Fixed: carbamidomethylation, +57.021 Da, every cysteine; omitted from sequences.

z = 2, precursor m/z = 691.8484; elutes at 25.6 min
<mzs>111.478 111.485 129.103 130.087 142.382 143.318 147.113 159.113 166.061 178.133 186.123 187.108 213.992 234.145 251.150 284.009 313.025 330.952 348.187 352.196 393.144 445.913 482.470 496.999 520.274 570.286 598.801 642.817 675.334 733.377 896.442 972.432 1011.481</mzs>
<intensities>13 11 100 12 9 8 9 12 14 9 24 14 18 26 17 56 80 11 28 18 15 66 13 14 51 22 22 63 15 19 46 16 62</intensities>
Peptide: VSGKDYNVTANSK (0.99)
Modified residues: none | Theoretical neutral mass: 1381.6838 Da | Matched intensity: 48% | Cleavages seen: 9 of 12 | Neutral mass: 1381.682 Da
Annotated peaks:
129.103	y1-H2O
130.087	y1-NH3
147.113	y1
159.113	a2
187.108	b2
234.145	y2
348.187	y3
393.144	DYN internal
520.274	y5
570.286	y10++
598.801	y11++
733.377	y7
896.442	y8
1011.481	y9

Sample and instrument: Species of origin: Homo sapiens. The experiment used HCD for fragmentation.